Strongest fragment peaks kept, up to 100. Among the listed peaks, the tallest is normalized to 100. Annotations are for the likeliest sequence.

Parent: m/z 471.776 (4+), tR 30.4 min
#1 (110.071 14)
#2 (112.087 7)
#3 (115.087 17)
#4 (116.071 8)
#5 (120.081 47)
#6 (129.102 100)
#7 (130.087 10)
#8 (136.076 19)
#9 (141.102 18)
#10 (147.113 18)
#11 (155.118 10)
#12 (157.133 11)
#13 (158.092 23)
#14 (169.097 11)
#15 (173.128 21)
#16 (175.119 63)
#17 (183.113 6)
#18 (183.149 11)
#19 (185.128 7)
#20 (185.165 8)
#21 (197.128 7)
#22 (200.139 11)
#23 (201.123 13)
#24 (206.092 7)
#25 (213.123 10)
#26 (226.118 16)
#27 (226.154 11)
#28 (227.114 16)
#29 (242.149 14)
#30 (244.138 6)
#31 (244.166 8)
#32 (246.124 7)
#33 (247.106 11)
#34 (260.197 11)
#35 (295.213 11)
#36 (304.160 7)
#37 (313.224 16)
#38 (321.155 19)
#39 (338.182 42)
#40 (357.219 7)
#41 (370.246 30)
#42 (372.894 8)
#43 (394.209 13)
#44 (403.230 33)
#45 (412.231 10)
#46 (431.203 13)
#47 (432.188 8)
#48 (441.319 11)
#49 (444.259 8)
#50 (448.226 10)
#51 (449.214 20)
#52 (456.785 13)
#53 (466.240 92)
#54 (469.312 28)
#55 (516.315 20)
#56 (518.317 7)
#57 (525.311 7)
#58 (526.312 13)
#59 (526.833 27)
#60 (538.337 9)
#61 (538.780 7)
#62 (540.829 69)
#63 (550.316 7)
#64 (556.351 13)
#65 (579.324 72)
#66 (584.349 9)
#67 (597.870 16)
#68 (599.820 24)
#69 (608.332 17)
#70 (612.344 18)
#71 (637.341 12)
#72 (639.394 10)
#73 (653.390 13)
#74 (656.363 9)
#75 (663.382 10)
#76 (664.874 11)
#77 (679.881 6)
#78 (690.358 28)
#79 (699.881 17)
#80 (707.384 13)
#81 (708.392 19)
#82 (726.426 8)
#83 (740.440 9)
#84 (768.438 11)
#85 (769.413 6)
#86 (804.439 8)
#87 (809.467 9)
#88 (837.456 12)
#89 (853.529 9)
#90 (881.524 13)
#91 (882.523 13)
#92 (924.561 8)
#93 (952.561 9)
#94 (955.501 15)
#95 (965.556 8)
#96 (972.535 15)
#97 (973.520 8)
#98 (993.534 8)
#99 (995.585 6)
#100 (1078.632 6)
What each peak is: 112.09 (immonium R-17); 136.08 (immonium Y); 141.10 (internal PA-28); 157.13 (internal AL-28); 158.09 (y1-17); 169.10 (internal PA); 173.13 (internal SL-28); 175.12 (y1); 183.11 (b2-17); 185.13 (internal AL); 200.14 (b2); 201.12 (internal SL); 226.12 (internal PQ); 226.15 (b5-18(2+)); 242.15 (internal QI); 295.21 (b3-18); 313.22 (b3); 321.16 (y2-17); 338.18 (y2); 370.25 (b4); 394.21 (y6-17(2+)); 412.23 (internal SRPA); 441.32 (a5); 444.26 (internal SLSR); 449.21 (y3-17); 456.79 (b9(2+)); 466.24 (y3); 469.31 (b5); 516.32 (b15(3+)); 538.34 (b6-18); 540.83 (b11(2+)); 556.35 (b6); 579.32 (y4); 599.82 (y10-17(2+)); 608.33 (y10(2+)); 653.39 (b13(2+)); 656.36 (y11-17(2+)); 664.87 (y11(2+)); 690.36 (y5-17); 699.88 (y12-17(2+)); 707.38 (y5); 708.39 (y12(2+)); 804.44 (y6); 955.50 (y8-17); 972.54 (y8)
Rank 1: KALGVSLSRPAPQIQYR
Certainty: high, 99%
Modifications: none; Monoisotopic mass: 1883.0741 Da; Explained intensity: 57%; Backbone bonds with an ion: 13 of 16; Order taken from the database: K1-A2, S8-R9, P10-A11

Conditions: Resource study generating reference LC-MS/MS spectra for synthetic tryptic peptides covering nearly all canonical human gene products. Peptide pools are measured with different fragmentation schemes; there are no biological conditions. Sample details: run type: standard. The data were collected using HCD fragmentation. The peptides are synthetic standards.